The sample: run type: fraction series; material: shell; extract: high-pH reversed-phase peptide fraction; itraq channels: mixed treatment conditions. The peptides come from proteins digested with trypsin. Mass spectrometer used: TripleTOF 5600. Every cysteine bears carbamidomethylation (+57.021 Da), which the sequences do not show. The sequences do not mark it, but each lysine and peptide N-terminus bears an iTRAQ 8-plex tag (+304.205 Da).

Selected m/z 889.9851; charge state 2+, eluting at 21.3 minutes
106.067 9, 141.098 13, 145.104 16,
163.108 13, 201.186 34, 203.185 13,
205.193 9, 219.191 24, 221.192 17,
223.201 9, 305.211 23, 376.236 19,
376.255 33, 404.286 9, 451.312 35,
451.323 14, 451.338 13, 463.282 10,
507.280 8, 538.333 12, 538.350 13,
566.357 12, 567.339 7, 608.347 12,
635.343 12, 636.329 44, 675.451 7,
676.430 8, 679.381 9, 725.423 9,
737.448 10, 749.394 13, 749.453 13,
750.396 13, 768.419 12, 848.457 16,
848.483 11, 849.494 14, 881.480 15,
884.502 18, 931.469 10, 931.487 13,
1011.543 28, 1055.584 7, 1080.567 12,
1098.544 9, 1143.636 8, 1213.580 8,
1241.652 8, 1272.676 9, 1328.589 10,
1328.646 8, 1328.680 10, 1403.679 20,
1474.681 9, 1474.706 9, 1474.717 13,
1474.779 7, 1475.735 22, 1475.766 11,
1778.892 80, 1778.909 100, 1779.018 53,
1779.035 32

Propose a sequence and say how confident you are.
1) AMEIVYSDDK (0.99)

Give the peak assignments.
636.33 b3
376.26 b1
1011.54 b6
1403.68 y9
881.48 parent-NH3^2
451.32 y1
750.40 y4-H2O
1080.57 b7-H2O
566.36 y2
768.42 y4
608.35 a3
848.48 b5
931.47 y5
1272.68 y8
507.28 b2
1143.64 y7
1328.65 b9

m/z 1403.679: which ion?
m/z 1403.679 is y9: the last 9 residues (MEIVYSDDK), charge 1+.

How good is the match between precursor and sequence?
From the calculated m/z, 889.9764, an error of +9.8 ppm follows.

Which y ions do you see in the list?
y1, y2, y4, y5, y7, y8 and y9.